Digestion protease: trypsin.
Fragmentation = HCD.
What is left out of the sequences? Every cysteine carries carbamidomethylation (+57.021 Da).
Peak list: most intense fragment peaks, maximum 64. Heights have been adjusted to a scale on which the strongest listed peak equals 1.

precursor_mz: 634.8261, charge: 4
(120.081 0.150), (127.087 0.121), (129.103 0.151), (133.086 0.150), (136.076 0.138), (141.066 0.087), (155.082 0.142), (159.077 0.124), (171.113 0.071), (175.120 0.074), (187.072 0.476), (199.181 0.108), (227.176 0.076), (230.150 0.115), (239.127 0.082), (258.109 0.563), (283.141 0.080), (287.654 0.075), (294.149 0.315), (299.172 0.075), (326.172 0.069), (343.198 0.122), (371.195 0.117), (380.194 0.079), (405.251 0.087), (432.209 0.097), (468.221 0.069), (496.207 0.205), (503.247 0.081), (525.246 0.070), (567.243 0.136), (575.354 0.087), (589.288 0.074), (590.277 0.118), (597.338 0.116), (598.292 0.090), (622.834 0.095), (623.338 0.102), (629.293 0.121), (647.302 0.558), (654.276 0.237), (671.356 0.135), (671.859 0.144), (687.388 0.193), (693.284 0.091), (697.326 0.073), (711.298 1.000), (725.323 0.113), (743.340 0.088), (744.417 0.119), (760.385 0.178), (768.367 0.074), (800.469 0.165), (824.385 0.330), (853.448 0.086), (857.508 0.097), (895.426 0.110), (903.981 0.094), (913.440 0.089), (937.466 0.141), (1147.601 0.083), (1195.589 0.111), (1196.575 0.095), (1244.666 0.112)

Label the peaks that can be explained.
294.149 (y2) | 496.207 (y4) | 567.243 (y5) | 654.276 (y6) | 711.298 (y7) | 824.385 (y8) | 937.466 (y9) | 1147.601 (y11) | 1244.666 (y12) | 622.834 (y12^2) | 671.356 (y13^2) | 187.072 (b2) | 258.109 (b3) | 371.195 (b4) | 743.340 (b10) | 913.440 (b12) | 1195.589 (b16) | 129.103 (y1-H2O) | 230.150 (y2-CH4SO) | 432.209 (y4-CH4SO) | 503.247 (y5-CH4SO) | 590.277 (y6-CH4SO) | 647.302 (y7-CH4SO) | 693.284 (y7-H2O) | 760.385 (y8-CH4SO) | 725.323 (b10-H2O) | 895.426 (b12-H2O) | 159.077 (a2) | 343.198 (a4) | 127.087 (internal GP-CO) | 155.082 (internal GP) | 171.113 (internal LG) | 199.181 (internal LL-CO) | 227.176 (internal LL) | 283.141 (internal GPGA) | 299.172 (internal ALGG) | 380.194 (internal PGAGP) | 405.251 (internal PPPL) | 623.338 (y12^2 iso1) | 671.859 (y13^2 iso1)

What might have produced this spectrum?
GEALGGGGGSLGPGAGPPPLLLGSASDM(+15.99)K
ID confidence: near certain

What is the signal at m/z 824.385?
The peak at m/z 824.385 belongs to y8, i.e. the last 8 residues (LGSASDMK), charge 1+.